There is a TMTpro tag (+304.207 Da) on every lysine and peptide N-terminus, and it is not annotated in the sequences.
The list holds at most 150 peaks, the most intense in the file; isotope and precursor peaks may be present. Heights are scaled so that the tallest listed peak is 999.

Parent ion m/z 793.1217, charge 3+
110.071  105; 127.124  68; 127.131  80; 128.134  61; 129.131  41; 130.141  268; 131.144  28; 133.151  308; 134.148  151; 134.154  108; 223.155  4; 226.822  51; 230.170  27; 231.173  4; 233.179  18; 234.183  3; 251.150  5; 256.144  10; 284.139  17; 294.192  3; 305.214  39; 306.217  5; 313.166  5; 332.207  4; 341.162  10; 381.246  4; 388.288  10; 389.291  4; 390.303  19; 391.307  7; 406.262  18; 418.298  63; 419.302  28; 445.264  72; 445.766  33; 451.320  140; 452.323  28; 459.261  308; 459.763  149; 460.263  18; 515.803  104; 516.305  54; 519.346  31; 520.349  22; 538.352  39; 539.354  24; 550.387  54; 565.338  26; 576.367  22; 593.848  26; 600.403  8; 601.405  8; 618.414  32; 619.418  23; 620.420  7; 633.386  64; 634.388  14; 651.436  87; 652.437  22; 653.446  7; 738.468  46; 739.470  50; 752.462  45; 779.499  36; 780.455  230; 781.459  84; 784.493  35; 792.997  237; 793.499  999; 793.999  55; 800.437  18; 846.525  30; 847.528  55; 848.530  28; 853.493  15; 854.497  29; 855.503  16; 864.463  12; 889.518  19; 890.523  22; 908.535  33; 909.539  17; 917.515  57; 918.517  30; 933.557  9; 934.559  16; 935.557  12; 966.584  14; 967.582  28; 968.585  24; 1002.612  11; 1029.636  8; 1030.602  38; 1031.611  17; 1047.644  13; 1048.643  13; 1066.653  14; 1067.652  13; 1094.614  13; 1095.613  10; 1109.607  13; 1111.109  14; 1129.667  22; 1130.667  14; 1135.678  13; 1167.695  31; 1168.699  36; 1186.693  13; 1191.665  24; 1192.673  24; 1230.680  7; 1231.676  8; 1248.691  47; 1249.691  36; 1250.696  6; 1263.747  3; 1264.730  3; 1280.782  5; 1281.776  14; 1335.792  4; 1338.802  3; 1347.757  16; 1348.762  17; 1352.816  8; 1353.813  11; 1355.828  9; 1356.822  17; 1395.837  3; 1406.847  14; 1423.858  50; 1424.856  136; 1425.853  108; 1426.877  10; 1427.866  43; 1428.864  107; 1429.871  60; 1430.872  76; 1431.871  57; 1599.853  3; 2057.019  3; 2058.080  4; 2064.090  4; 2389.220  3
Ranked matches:
1. TVAGFHLVGPWEQTVK	0.99
Modified residues: only the fixed ones | Calculated monoisotopic mass: 2376.3451 Da | Precursor mass error: -0.8 ppm | Matched intensity: 51% | Bonds covered: 14 of 15 | Neutral mass: 2376.343 Da | Residues whose order the peaks leave open: V2-A3
Peak assignments: 133.15 [reporter ion], 459.26 [b6^2+], 130.14 [reporter ion], 780.46 [b5], 134.15 [reporter ion], 459.76 [b6^2+ 13C], 451.32 [y1], 134.15 [reporter ion], 110.07 [imm. H], 515.80 [b7^2+], 651.44 [y3], 781.46 [b5 13C], 127.13 [reporter ion], 127.12 [reporter ion], 633.39 [b4], 128.13 [reporter ion], 917.52 [b6], 550.39 [y2], 516.31 [b7^2+ 13C], 1248.69 [y8], 752.46 [a5], 129.13 [reporter ion], 305.21 [cleaved tag], 1030.60 [b7], 1249.69 [y8 13C], 779.50 [y4], 908.54 [y5], 918.52 [b6 13C], 131.14 [reporter ion], 452.32 [y1 13C], 565.34 [b8^2+], 593.85 [b9^2+], 1192.67 [y7 13C], 1191.67 [y7], 1129.67 [b8], 890.52 [y5-18], 576.37 [b3], 652.44 [y3 13C], 889.52 [a6], 460.26 [b6^2+ 13C2], 406.26 [b1], 909.54 [y5 13C], 284.14 [int. PW], 1031.61 [b7 13C], 1348.76 [y9 13C], 1347.76 [y9], 1130.67 [b8 13C], 634.39 [b4 13C], 1186.69 [b9], 1094.61 [y6], 341.16 [int. GPW], 256.14 [int. PW-28], 1095.61 [y6 13C], 1231.68 [y8-18 13C], 653.45 [y3 13C2], 1230.68 [y8-18], 1250.70 [y8 13C2], 306.22 [cleaved tag 13C], 251.15 [int. HL], 223.16 [int. HL-28], 381.25 [y4-18^2+]
Likely interfering peptide: LTVLDSLSK/2 at m/z 792.50, with 519.35 [b2], 538.35 [y2], 618.41 [b3], 738.47 [y4], 846.53 [b5], 853.49 [y5], 933.56 [b6], 966.58 [y6]

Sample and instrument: The protease used was trypsin. Note that the instrument was Orbitrap Fusion Lumos.